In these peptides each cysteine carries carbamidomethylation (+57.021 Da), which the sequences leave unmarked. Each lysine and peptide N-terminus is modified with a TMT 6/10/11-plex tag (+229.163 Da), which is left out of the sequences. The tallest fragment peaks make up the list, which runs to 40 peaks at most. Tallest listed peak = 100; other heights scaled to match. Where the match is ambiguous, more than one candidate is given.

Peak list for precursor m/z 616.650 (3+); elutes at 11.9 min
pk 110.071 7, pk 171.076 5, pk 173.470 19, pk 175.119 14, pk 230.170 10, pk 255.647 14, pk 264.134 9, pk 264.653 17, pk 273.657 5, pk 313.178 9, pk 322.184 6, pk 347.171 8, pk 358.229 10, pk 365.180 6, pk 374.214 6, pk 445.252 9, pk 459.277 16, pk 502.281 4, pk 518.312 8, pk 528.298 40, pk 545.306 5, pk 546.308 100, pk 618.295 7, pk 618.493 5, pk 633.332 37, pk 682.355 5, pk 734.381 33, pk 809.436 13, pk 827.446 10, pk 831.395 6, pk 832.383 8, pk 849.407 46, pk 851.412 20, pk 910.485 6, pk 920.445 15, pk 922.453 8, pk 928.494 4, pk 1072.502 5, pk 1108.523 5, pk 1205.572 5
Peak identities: y1+ = 175.12; intact tag = 230.17; b1+ = 358.23; y3+ = 374.21; y4+ = 445.25; b2+ = 459.28; a3+ = 518.31; b3-H2O+ = 528.30; b3+ = 546.31; y6+ = 633.33; y7+ = 734.38; b6-H2O+ = 809.44; b6+ = 827.45; y8-H2O+ = 831.40; y8-NH3+ = 832.38; y8+ = 849.41; b7-H2O+ = 910.49; y9+ = 920.45; b7+ = 928.49; y11+ = 1108.52; y12+ = 1205.57
Sequence: QTSPPSTAN(deam)TSTAAQR
Match probability: 0.60
Competing matches: QTSPPSTAN(deam)TTSAAQR 0.35
The peaks leave doubt about the order of one residue pair.

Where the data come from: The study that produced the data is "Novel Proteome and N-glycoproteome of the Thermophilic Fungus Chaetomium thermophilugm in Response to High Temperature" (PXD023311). The sample was sourced from Thermochaetoides thermophila. The digest was prepared with trypsin. Recorded with HCD fragmentation (instrument: Q Exactive Plus).